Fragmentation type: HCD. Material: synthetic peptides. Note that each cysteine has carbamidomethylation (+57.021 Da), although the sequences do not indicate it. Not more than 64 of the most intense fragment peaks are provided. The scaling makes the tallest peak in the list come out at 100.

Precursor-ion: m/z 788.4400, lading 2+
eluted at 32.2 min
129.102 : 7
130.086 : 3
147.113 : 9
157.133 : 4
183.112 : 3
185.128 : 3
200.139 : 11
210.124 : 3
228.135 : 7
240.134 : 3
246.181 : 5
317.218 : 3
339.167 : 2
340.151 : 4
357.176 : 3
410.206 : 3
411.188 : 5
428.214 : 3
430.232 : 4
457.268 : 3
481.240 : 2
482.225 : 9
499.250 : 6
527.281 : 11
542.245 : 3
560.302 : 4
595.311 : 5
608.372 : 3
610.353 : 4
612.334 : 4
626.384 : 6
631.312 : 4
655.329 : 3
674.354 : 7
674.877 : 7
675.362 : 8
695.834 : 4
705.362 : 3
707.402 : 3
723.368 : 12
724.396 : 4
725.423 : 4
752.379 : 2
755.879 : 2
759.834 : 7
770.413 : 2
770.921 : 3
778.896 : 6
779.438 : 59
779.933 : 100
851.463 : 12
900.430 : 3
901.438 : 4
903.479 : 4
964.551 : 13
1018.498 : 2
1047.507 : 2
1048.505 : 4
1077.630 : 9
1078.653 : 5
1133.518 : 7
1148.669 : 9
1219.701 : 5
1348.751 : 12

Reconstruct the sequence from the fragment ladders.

With m/z 788.4400 and charge 2+, the precursor has a neutral mass of 1574.865 Da.

Reading the y ions from the C-terminus, with water plus a proton (19.018) as the start:
y1 147.113: +128.095 = K
y2 246.181: +99.068 = V
y3 317.218: +71.037 = A
y5 560.302: +243.084 = a mass that would fit D + Q, or E + N, or G + W
y6 723.368: +163.066 = Y
y7 851.463: +128.095 = K
y8 964.551: +113.088 = L/I
y9 1077.630: +113.079 = L/I
y10 1148.669: +71.039 = A
y11 1219.701: +71.032 = A
y12 1348.751: +129.050 = E
From: last y ion; to: whole peptide (MH+); difference: 227.12 = a mass that would fit A + R, or L/I + N, or Q + V

Series: b; read from: N-terminus; start: a proton (1.007):
b2 228.135: +227.128 = a mass that would fit A + R, or L/I + N, or Q + V
b3 357.176: +129.041 = E
b4 428.214: +71.038 = A
b5 499.250: +71.036 = A
b6 612.334: +113.084 = L/I
b7 725.423: +113.089 = L/I

Putting the steps together: {227.128}EAALLKY{243.084}AVK. This is not a full sequence. Each L may be isoleucine.

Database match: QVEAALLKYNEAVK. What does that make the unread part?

227.128 = QV (calculated 227.127)
243.084 = NE (calculated 243.086)
The whole peptide comes to 1574.867 Da, against 1574.865 measured.

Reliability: 0.99
Explained peaks: {"y1-H2O": 129.102, "y1-NH3": 130.086, "y1": 147.113, "a2": 200.139, "b2-H2O": 210.124, "b2": 228.135, "y2": 246.181, "y3": 317.218, "b3-H2O": 339.167, "b3-NH3": 340.151, "b3": 357.176, "b4-H2O": 410.206, "b4-NH3": 411.188, "b4": 428.214, "b5-H2O": 481.240, "b5-NH3": 482.225, "b5": 499.250, "y5": 560.302, "b6-NH3": 595.311, "y11^2": 610.353, "b6": 612.334, "y12^2": 674.877, "y6-H2O": 705.362, "b7-H2O": 707.402, "y6": 723.368, "b7": 725.423, "parent-H2O^2": 779.438, "parent-NH3^2": 779.933, "y7": 851.463, "y8": 964.551, "y9": 1077.630, "y10": 1148.669, "y11": 1219.701, "y12": 1348.751}
Probably mixed in: ALEKDDLDFPPGEK/2 at m/z 787.39, with b2 185.128, y4 430.232, y5 527.281, y6 674.354, b8 900.430, b9 1047.507